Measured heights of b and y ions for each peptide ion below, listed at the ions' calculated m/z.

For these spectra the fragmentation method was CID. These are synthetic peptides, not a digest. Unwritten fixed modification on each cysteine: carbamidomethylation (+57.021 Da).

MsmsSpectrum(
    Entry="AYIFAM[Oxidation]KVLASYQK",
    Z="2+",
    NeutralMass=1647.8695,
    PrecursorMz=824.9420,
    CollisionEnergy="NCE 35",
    mz_array=[235.108, 275.171, 348.192, 438.235, 470.752, 495.260, 525.267, 527.294, 542.297, 562.812, 566.297, 577.816, 596.304, 606.328, 651.350, 687.860, 707.892, 709.388, 713.333, 751.889, 789.423, 808.456, 841.428, 936.551, 940.496, 1053.580, 1083.587, 1124.617, 1154.624, 1211.649, 1301.692, 1374.713, 1414.776, 1502.771],
    intensity_array=[4, 11, 21, 23, 4, 11, 70, 6, 6, 9, 19, 11, 72, 6, 100, 11, 87, 79, 26, 11, 32, 89, 11, 34, 40, 47, 36, 55, 49, 19, 34, 17, 6, 17],
    ion=["b2", "y2", "b3", "y3", "b8++", "b4", "y4", "b9++", "y9++", "b10++", "b5", "y10++", "y5", "b11++", "y11++", "b12++", "y12++", "y6", "b6", "b13++", "y13++", "y7", "b7", "y8", "b8", "b9", "y9", "b10", "y10", "b11", "y11", "b12", "y12", "b13"]
)

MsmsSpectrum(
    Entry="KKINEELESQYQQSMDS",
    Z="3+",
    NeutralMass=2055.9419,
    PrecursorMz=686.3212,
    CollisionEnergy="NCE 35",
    mz_array=[221.077, 242.666, 257.197, 352.117, 370.281, 371.708, 428.250, 439.149, 484.324, 492.772, 536.288, 567.208, 600.317, 613.367, 695.266, 742.409, 745.878, 809.907, 853.423, 855.493, 858.330, 918.943, 964.931, 976.457, 984.536, 986.388, 1071.568, 1073.420, 1202.463],
    intensity_array=[4, 3, 1, 3, 3, 6, 6, 1, 6, 21, 14, 13, 15, 7, 4, 8, 18, 30, 27, 10, 13, 100, 31, 52, 3, 4, 3, 7, 3],
    ion=["y2", "b4++", "b2", "y3", "b3", "b6++", "b7++", "y4", "b4", "b8++", "b9++", "y5", "b10++", "b5", "y6", "b6", "b12++", "b13++", "b14++", "b7", "y7", "b15++", "y16++", "b16++", "b8", "y8", "b9", "y9", "y10"]
)

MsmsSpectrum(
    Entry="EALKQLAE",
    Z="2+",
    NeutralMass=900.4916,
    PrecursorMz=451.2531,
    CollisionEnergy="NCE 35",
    mz_array=[148.060, 201.087, 219.098, 314.171, 332.182, 342.208, 351.213, 377.727, 442.266, 460.240, 570.325, 588.335, 683.409, 701.419, 754.446],
    intensity_array=[43, 16, 42, 2, 4, 1, 5, 5, 100, 10, 2, 17, 6, 7, 18],
    ion=["y1", "b2", "y2", "b3", "y3", "b6++", "y6++", "b7++", "b4", "y4", "b5", "y5", "b6", "y6", "b7"]
)

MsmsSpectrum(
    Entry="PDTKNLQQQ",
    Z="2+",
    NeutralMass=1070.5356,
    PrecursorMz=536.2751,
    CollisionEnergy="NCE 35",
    mz_array=[213.087, 275.135, 314.135, 399.211, 403.194, 430.235, 442.230, 463.241, 487.749, 516.278, 556.273, 630.321, 669.357, 758.416, 797.415, 859.463, 925.474, 974.490],
    intensity_array=[23, 28, 14, 5, 18, 6, 26, 36, 15, 19, 14, 21, 50, 16, 100, 62, 83, 16],
    ion=["b2", "y2", "b3", "b7++", "y3", "y7++", "b4", "b8++", "y8++", "y4", "b5", "y5", "b6", "y6", "b7", "y7", "b8", "y8"]
)

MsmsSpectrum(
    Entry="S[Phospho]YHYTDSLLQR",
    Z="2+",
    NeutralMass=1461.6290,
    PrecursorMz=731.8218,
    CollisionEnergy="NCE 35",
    mz_array=[303.178, 308.692, 331.069, 416.262, 416.730, 424.137, 468.128, 498.261, 529.346, 566.791, 580.737, 616.378, 631.191, 648.323, 732.239, 832.452, 847.266, 934.298, 995.516, 1047.382, 1132.575, 1160.466, 1288.525],
    intensity_array=[8, 1, 22, 13, 8, 2, 23, 2, 9, 79, 3, 64, 33, 57, 1, 43, 19, 3, 100, 1, 2, 4, 5],
    ion=["y2", "y5++", "b2", "y3", "y7++", "b6++", "b3", "y8++", "y4", "y9++", "b9++", "y5", "b4", "y10++", "b5", "y7", "b6", "b7", "y8", "b8", "y9", "b9", "b10"]
)

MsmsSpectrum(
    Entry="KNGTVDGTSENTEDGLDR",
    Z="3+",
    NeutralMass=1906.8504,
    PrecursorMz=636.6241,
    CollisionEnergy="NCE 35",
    mz_array=[243.145, 290.146, 352.664, 387.193, 401.214, 403.230, 430.709, 460.251, 495.230, 500.283, 524.731, 552.252, 568.247, 575.278, 602.776, 615.310, 618.771, 647.281, 667.297, 672.331, 704.321, 724.810, 753.321, 754.329, 773.379, 804.853, 805.369, 809.863, 833.364, 860.411, 867.377, 890.385, 919.412, 989.453, 1048.454, 1103.496, 1135.486],
    intensity_array=[2, 15, 9, 8, 4, 19, 2, 49, 15, 17, 4, 38, 17, 100, 49, 53, 81, 4, 32, 6, 83, 36, 8, 9, 28, 6, 42, 9, 8, 19, 17, 13, 38, 32, 6, 9, 6],
    ion=["b2", "y2", "y6++", "b8++", "b4", "y3", "b9++", "y4", "b10++", "b5", "y9++", "b11++", "y10++", "y5", "b12++", "b6", "y11++", "y12++", "b13++", "b7", "y6", "b14++", "b15++", "y14++", "b8", "y15++", "y7", "b16++", "y16++", "b9", "b17++", "y17++", "y8", "b10", "y9", "b11", "y10"]
)

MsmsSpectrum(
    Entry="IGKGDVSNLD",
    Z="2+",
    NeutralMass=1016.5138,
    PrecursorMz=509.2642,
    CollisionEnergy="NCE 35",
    mz_array=[171.113, 247.129, 299.208, 356.229, 361.172, 386.203, 424.211, 442.745, 448.204, 452.722, 471.256, 547.272, 570.325, 657.357, 719.321, 771.400, 847.416, 884.484, 904.437],
    intensity_array=[1, 20, 5, 1, 5, 19, 9, 93, 18, 4, 15, 7, 46, 16, 3, 100, 5, 11, 11],
    ion=["b2", "y2", "b3", "b4", "y3", "b8++", "y8++", "b9++", "y4", "y9++", "b5", "y5", "b6", "b7", "y7", "b8", "y8", "b9", "y9"]
)

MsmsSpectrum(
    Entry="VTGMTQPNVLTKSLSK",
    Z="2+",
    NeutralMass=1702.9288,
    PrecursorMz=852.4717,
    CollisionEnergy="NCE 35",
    mz_array=[347.229, 389.185, 434.261, 490.233, 543.830, 562.356, 618.292, 635.845, 658.383, 663.404, 715.344, 723.903, 735.903, 752.414, 776.488, 779.419, 802.937, 829.387, 875.556, 928.456, 989.599, 1041.540, 1086.652, 1142.587, 1214.710, 1270.682, 1315.758, 1357.714, 1470.798, 1503.820, 1557.830],
    intensity_array=[2, 2, 6, 2, 3, 3, 9, 2, 10, 9, 4, 7, 2, 30, 10, 4, 15, 5, 3, 5, 3, 2, 100, 3, 8, 2, 12, 2, 6, 2, 2],
    ion=["y3", "b4", "y4", "b5", "y10++", "y5", "b6", "b12++", "y12++", "y6", "b7", "y13++", "b14++", "y14++", "y7", "b15++", "y15++", "b8", "y8", "b9", "y9", "b10", "y10", "b11", "y11", "b12", "y12", "b13", "b14", "y14", "b15"]
)